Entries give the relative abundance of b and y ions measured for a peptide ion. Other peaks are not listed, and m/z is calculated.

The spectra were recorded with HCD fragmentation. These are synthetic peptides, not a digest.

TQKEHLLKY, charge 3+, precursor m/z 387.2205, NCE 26
182.081 Th / 30 = y1
230.114 Th / 26 = b2
268.676 Th / 7 = y4^2
310.176 Th / 26 = y2
312.659 Th / 11 = b5^2
337.205 Th / 7 = y5^2
369.201 Th / 7 = b6^2
401.727 Th / 7 = y6^2
423.260 Th / 22 = y3
425.743 Th / 4 = b7^2
465.774 Th / 100 = y7^2
489.790 Th / 19 = b8^2
529.803 Th / 22 = y8^2
536.344 Th / 19 = y4
624.310 Th / 7 = b5
673.403 Th / 7 = y5
802.446 Th / 4 = y6
850.478 Th / 7 = b7

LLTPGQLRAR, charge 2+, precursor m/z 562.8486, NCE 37
175.119 Th / 20 = y1
227.175 Th / 72 = b2
246.156 Th / 7 = y2
322.204 Th / 1 = y5^2
328.223 Th / 11 = b3
350.714 Th / 2 = y6^2
399.241 Th / 100 = y7^2
449.764 Th / 45 = y8^2
506.307 Th / 15 = y9^2
515.341 Th / 3 = y4
643.400 Th / 2 = y5
700.421 Th / 8 = y6
797.474 Th / 57 = y7
879.541 Th / 4 = b8
898.522 Th / 16 = y8
950.578 Th / 3 = b9
1011.606 Th / 2 = y9

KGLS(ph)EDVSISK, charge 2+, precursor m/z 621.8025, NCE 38
147.113 Th / 48 = y1
186.124 Th / 7 = b2
234.145 Th / 100 = y2
299.208 Th / 9 = b3
347.229 Th / 15 = y3
434.261 Th / 30 = y4
466.206 Th / 7 = b4
533.329 Th / 16 = y5
648.356 Th / 6 = y6
710.276 Th / 12 = b6
777.399 Th / 6 = y7
809.344 Th / 5 = b7
896.376 Th / 5 = b8

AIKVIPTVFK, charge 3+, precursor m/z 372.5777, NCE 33
147.113 Th / 51 = y1
185.128 Th / 15 = b2
294.181 Th / 100 = y2
296.179 Th / 19 = y5^2
313.223 Th / 19 = b3
393.250 Th / 29 = y3
412.292 Th / 96 = b4
466.302 Th / 3 = y8^2
494.297 Th / 33 = y4
525.376 Th / 25 = b5
591.350 Th / 35 = y5
704.434 Th / 3 = y6

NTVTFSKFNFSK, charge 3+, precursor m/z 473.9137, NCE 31
147.113 Th / 25 = y1
216.098 Th / 27 = b2
234.145 Th / 19 = y2
315.166 Th / 3 = b3
321.666 Th / 2 = y5^2
381.213 Th / 11 = y3
385.713 Th / 8 = y6^2
429.229 Th / 31 = y7^2
495.256 Th / 15 = y4
502.764 Th / 58 = y8^2
520.264 Th / 3 = b9^2
553.287 Th / 100 = y9^2
602.822 Th / 29 = y10^2
642.325 Th / 41 = y5
653.346 Th / 8 = y11^2
770.420 Th / 15 = y6
857.452 Th / 48 = y7
1004.520 Th / 18 = y8
1105.568 Th / 9 = y9

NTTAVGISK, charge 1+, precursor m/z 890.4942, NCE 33
147.113 Th / 8 = y1
216.098 Th / 27 = b2
234.145 Th / 33 = y2
317.146 Th / 9 = b3
347.229 Th / 13 = y3
388.183 Th / 44 = b4
404.250 Th / 100 = y4
487.251 Th / 19 = b5
503.319 Th / 51 = y5
544.273 Th / 34 = b6
574.356 Th / 27 = y6
657.357 Th / 14 = b7
675.404 Th / 22 = y7
744.389 Th / 3 = b8
776.451 Th / 8 = y8

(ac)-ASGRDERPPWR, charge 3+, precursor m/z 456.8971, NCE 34
175.119 Th / 28 = y1
201.087 Th / 3 = b2
278.156 Th / 13 = y4^2
356.206 Th / 19 = y5^2
361.198 Th / 2 = y2
407.694 Th / 15 = b7^2
414.210 Th / 10 = b4
420.727 Th / 100 = y6^2
458.251 Th / 16 = y3
478.241 Th / 8 = y7^2
529.237 Th / 59 = b5
555.304 Th / 43 = y4
584.802 Th / 2 = y9^2
597.786 Th / 3 = b10^2
658.279 Th / 4 = b6

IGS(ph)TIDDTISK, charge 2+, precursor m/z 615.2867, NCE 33
147.113 Th / 23 = y1
171.113 Th / 26 = b2
234.145 Th / 60 = y2
338.111 Th / 10 = b3
347.229 Th / 17 = y3
396.211 Th / 7 = y7^2
448.277 Th / 26 = y4
563.304 Th / 27 = y5
678.330 Th / 100 = y6
791.415 Th / 57 = y7
892.462 Th / 24 = y8
1059.461 Th / 8 = y9
1116.482 Th / 12 = y10